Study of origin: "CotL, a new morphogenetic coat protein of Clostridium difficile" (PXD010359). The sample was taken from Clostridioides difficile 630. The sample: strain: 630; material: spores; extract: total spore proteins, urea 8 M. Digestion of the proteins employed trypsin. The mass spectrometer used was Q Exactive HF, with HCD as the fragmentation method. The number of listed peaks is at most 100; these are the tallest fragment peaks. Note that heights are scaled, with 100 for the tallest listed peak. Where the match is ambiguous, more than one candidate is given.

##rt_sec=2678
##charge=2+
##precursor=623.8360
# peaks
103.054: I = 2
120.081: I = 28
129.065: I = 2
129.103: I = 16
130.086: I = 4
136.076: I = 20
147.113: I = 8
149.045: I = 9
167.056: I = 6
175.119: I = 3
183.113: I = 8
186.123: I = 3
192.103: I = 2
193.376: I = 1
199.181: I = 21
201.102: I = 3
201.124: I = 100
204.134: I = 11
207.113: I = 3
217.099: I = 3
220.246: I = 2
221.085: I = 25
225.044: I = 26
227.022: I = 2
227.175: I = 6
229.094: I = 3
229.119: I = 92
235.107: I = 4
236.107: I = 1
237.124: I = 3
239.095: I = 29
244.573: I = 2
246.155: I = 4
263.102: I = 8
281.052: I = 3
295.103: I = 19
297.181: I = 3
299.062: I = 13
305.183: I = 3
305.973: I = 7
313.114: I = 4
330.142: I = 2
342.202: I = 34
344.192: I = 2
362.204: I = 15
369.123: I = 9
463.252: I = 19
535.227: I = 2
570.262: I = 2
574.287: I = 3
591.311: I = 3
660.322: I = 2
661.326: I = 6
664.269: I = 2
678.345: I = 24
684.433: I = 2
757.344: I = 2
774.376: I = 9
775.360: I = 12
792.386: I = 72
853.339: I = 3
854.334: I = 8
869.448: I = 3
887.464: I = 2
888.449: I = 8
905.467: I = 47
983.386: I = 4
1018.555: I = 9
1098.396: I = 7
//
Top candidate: DLLINSQTGTGK [high, 99%]
Mods: none
Error: +0.8 ppm
Share of listed intensity explained: 64%
Bonds covered: 10 of 11
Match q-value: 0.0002
Species: Clostridioides difficile
Residues the ladder does not order: D1-L2
Fragment ions: a2 (201.124), b2 (229.119), y8 (792.386), y9 (905.467), b3 (342.202), y7 (678.345), int. LL-CO (199.181), y5 (463.252), y1-H2O (129.103), y4 (362.204), y8-NH3 (775.360), y2 (204.134), y10 (1018.555), y8-H2O (774.376), y9-NH3 (888.449), y1 (147.113), int. LL (227.175), y1-NH3 (130.086), y6 (591.311), y3 (305.183), y6-NH3 (574.287), y2-H2O (186.123), y9-H2O (887.464), y4-H2O (344.192), int. NSQ (330.142)